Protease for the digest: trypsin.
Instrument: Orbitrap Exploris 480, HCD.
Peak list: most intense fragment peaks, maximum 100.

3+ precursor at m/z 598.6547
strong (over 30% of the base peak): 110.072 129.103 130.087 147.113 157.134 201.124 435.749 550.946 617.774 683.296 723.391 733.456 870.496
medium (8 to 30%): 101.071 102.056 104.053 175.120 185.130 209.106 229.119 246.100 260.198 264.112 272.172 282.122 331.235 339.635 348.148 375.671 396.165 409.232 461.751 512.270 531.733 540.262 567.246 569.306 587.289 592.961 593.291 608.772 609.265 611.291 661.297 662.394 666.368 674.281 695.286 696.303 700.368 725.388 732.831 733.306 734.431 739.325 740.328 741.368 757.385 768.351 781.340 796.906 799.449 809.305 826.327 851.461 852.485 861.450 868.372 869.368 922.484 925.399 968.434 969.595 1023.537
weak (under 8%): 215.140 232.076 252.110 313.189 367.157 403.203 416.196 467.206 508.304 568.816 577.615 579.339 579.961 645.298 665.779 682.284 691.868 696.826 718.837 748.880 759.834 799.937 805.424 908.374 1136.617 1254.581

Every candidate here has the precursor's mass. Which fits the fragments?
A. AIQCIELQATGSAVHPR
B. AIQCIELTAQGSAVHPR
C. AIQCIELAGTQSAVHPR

The answer is B.

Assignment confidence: 99%
Peak annotations: Q immonium 101.07 | E immonium 102.06 | H immonium 110.07 | a2 157.13 | y1 175.12 | b2 185.13 | y2 272.17 | b3 313.19 | y3 409.23 | b4 416.20 | y9²⁺ 461.75 | y4 508.30 | y10²⁺ 512.27 | y11²⁺ 568.82 | y5 579.34 | y6 666.37 | y7 723.39 | y14²⁺ 741.37 | y15-NH3²⁺ 796.91 | y15²⁺ 805.42 | y8 851.46 | y9 922.48 | y10 1023.54 | y11 1136.62